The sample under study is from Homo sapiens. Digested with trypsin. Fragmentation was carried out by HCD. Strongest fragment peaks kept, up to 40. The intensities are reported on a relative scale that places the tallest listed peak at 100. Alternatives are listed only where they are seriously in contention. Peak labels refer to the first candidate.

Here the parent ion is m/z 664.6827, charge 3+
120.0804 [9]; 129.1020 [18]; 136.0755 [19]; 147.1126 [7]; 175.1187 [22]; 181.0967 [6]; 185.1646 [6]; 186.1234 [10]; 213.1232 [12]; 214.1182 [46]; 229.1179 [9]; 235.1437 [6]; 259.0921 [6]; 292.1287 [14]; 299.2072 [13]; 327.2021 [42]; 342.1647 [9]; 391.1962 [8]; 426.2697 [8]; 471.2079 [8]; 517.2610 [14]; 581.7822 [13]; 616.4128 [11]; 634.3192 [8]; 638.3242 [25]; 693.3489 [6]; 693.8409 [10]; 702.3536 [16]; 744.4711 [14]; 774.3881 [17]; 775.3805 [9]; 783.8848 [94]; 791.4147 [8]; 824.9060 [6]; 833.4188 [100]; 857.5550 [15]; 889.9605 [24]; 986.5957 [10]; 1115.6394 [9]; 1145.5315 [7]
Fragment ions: 120.0804 (imm F); 136.0755 (imm Y); 175.1187 (y_1); 186.1234 (a_2); 214.1182 (b_2); 292.1287 (internal YQ); 299.2072 (a_3); 327.2021 (b_3); 391.1962 (internal VYQ); 426.2697 (b_4); 517.2610 (y_8 2+); 581.7822 (y_9 2+); 638.3242 (y_10 2+); 693.3489 (y_11-H2O 2+); 693.8409 (y_11-NH3 2+); 702.3536 (y_11 2+); 774.3881 (y_6-NH3); 783.8848 (y_12 2+); 791.4147 (y_6); 824.9060 (y_13-NH3 2+); 833.4188 (y_13 2+); 889.9605 (y_14 2+); 1145.5315 (y_9-NH3)
Sequences that fit:
#1 (+43.01)-GLIVYQLENQPSEFRR (prob. 0.99)
Modifications: carbamylation on the N-terminus
Calculated mass: 1991.0225 Da
Precursor mass error: +1.9 ppm
Share of listed intensity explained: 76%
Bonds covered: 9 of 15
From protein: mRNA export factor RAE1 (RAE1, P78406)
Location: 191-206
Residues the ladder does not order: G1-L2, N9-Q10, P11-R15